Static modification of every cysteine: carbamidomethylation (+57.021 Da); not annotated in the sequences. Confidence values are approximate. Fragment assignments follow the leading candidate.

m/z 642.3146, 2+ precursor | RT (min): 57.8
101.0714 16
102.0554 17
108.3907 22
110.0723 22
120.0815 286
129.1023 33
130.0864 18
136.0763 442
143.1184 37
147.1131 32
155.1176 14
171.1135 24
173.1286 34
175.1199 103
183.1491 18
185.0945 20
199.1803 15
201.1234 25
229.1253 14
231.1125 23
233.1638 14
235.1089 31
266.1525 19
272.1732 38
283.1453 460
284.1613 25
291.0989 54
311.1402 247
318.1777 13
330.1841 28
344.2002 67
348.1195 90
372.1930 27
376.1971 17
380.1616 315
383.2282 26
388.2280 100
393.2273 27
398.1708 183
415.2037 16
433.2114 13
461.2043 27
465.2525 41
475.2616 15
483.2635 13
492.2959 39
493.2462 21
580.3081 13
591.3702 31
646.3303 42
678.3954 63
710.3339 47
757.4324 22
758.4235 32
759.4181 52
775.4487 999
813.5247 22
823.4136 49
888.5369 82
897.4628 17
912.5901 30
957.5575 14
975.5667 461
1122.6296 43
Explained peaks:
- 136.08: immonium Y
- 120.08: immonium F
- 175.12: y1
- 348.12: b3
- 291.10: b2
- 759.42: y7-CH4SO
- 823.41: y7
- 710.33: y6
- 646.33: y6-CH4SO
- 272.17: y2
- 461.20: b4
- 433.21: a4
Assignment: (fo)-FDGILGM(ox)AYPR (toss-up, 55%); alternatively something else (toss-up, 45%)
Neutral mass: 1282.615 Da

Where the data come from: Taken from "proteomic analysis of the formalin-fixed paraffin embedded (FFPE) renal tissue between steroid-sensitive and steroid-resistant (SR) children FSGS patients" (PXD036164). Taxon: Homo sapiens. The sample: material: kidney biopsy, formalin-fixed paraffin-embedded; clinical group: focal segmental glomerulosclerosis (children). The proteins had been digested by trypsin. For these measurements the instrument was Q Exactive HF and fragmentation was done by HCD.